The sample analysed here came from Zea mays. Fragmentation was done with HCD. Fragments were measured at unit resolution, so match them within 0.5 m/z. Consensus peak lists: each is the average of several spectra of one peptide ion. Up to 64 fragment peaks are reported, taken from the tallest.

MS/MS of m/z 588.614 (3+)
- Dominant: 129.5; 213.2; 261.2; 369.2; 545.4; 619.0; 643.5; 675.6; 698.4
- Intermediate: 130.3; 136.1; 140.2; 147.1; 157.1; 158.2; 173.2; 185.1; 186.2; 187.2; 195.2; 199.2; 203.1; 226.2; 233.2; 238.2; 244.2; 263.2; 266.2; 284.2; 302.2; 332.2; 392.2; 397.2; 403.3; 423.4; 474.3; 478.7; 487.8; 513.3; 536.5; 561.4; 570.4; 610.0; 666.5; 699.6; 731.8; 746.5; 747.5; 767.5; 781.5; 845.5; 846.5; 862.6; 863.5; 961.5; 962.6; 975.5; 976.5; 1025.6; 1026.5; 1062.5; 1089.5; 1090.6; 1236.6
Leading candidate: ETALLFDEM(ox)HSAAANK (prob. 0.99)
Monoisotopic mass: 1762.8196 Da
Order not shown by the fragments: E1-T2
Annotated peaks: y1 = 147.1; y2 = 261.2; y3 = 332.2; y4 = 403.3; y5 = 474.3; y6 = 561.4; y7 = 698.4; y8 = 845.5; y8++ = 423.4; y9++ = 487.8; y10 = 1089.5; y10++ = 545.4; y11 = 1236.6; y11++ = 619.0; y12++ = 675.6; y14++ = 767.5; b3 = 302.2; y2-NH3 = 244.2; y10-H2O++ = 536.5; y12-H2O++ = 666.5; b2-H2O = 213.2; b3-H2O = 284.2; b4-H2O = 397.2; a2 = 203.1; y10 M+1 = 1090.6